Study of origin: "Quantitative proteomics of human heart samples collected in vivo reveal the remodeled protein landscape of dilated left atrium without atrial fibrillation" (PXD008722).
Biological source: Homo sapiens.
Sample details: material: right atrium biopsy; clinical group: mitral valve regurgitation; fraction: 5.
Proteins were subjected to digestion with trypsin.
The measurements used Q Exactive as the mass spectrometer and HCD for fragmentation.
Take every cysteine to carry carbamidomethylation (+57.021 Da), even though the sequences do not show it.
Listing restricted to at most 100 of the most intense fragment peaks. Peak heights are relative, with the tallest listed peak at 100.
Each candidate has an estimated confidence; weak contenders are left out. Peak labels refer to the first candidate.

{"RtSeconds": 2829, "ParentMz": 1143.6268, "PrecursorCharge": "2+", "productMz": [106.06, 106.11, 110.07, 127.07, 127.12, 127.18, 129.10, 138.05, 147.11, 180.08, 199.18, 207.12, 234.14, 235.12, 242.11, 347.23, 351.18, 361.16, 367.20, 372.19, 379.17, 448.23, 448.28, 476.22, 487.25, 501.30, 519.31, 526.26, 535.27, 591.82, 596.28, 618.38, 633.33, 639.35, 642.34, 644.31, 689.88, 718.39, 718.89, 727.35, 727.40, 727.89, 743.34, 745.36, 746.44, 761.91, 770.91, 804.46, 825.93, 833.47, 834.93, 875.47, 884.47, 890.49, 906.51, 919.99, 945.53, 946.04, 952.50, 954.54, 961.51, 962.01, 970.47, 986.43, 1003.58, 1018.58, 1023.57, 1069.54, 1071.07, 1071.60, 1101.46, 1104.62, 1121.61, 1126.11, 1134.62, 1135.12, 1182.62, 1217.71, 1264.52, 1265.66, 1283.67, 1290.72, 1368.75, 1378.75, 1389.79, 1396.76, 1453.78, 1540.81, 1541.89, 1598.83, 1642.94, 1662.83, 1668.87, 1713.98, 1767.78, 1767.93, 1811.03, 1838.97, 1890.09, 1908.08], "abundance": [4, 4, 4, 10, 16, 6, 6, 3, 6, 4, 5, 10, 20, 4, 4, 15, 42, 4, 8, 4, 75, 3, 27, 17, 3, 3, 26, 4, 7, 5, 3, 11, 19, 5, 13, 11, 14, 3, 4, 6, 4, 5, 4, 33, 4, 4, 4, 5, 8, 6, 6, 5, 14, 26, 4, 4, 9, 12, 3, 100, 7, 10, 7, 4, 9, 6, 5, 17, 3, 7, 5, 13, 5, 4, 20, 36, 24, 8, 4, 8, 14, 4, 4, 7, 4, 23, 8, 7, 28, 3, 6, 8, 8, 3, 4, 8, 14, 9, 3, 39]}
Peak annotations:
mz,ion
147.11,y_1 +K
234.14,y_2 +S
347.23,y_3 +L
448.28,y_4 +T
519.31,y_5 +A
618.38,y_6 +V
746.44,y_7 +Q
833.47,y_8 +S
890.49,y_9 +G
1003.58,y_10 +I
1104.62,y_11 +T
1217.71,y_12 +L
1541.89,y_15 +PQV
1642.94,y_16 +T
1713.98,y_17 +A
1811.03,y_18 +P
1908.08,y_19 +P
954.54,y_19^2
1071.60,y_21^2 +PH
242.11,b_3 +SGP
379.17,b_4 +H
476.22,b_5 +P
644.31,b_7 +PA
745.36,b_8 +T
970.47,b_10 +PQ
1069.54,b_11 +V
535.27,b_11^2
1182.62,b_12 +L
591.82,b_12^2
1283.67,b_13 +T
642.34,b_13^2
1396.76,b_14 +I
1453.78,b_15 +G
727.40,b_15^2
1540.81,b_16 +S
770.91,b_16^2
1668.87,b_17 +Q
834.93,b_17^2
1767.93,b_18 +V
884.47,b_18^2
1838.97,b_19 +A
919.99,b_19^2
129.10,y_1-H2O
501.30,y_5-H2O
945.53,y_19-H2O^2
946.04,y_19-NH3^2
361.16,b_4-H2O
727.35,b_8-H2O
1265.66,b_13-H2O
633.33,b_13-H2O^2
1378.75,b_14-H2O
689.88,b_14-H2O^2
718.39,b_15-H2O^2
761.91,b_16-H2O^2
825.93,b_17-H2O^2
875.47,b_18-H2O^2
961.51,b_20-H2O^2
351.18,a_4
448.23,a_5
1134.62,precursor-H2O^2
1135.12,precursor-NH3^2
207.12,int(PH-CO)
235.12,int(PH)
367.20,int(PPAT)
372.19,int(GSQV)
110.07,imm(H)
718.89,b_15-H2O^2+i
727.89,b_15^2+i
962.01,b_20-H2O^2+i
Potential peptides:
1. SGPHPPATPQVLTIGSQVATLSK (near certain, 99%)
Chemical formula: C101H168N28O32; Mass error: +0.5 ppm; Share of listed intensity explained: 86%; Backbone bonds with an ion: 20 of 22; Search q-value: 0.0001; Precursor neutral mass: 2285.239 Da; Residues whose order the peaks leave open: S1-G2, P9-Q10